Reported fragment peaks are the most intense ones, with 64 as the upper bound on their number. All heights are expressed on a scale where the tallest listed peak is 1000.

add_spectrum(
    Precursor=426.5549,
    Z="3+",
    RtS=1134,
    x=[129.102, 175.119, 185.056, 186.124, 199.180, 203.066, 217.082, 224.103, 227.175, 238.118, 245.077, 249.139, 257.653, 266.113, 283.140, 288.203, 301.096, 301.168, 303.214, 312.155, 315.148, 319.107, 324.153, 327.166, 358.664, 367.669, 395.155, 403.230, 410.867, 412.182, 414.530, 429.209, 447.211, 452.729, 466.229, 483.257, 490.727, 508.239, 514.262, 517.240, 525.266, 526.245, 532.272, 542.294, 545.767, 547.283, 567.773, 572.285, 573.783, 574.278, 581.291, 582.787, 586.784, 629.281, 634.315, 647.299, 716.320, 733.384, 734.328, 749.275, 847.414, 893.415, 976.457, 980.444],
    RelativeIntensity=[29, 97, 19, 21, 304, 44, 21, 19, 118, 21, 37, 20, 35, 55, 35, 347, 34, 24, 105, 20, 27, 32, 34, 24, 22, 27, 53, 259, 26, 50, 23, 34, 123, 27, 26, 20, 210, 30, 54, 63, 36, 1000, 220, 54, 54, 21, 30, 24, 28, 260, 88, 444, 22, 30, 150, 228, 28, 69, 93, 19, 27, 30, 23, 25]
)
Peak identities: 175.119 y1, 303.214 y2, 547.283 y4, 634.315 y5, 733.384 y6, 893.415 y7, 447.211 y7 2+, 980.444 y8, 490.727 y8 2+, 526.245 y9 2+, 582.787 y10 2+, 227.175 b2, 517.240 y9-H2O 2+, 573.783 y10-H2O 2+, 574.278 y10-NH3 2+, 199.180 a2, 217.082 int SE, 245.077 int ED, 301.096 int ASC[Carbamidomethyl]-H2O, 319.107 int ASC[Carbamidomethyl]
Best candidate: ILASC[Carbamidomethyl]VSEDKR, 99%
Modified residues: carbamidomethylation on C5; Elemental formula: C52H92N16O19S; Mass error: -1.3 ppm; Share of listed intensity explained: 57%; Measured neutral mass: 1276.643 Da; Order not shown by the fragments: E8-D9
Probably mixed in: NGKELSDEDIR, charge 3, m/z 425.88; its peaks: 288.203 y2, 403.230 y3, 429.209 b4, 532.272 y4, 542.294 b5, 647.299 y5, 734.328 y6, 847.414 y7, 976.457 y8

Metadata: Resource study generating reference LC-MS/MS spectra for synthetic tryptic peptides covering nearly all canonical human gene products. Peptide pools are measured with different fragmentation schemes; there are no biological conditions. The sample: run type: standard. Acquired with HCD fragmentation. Sample: chemically synthesised peptides.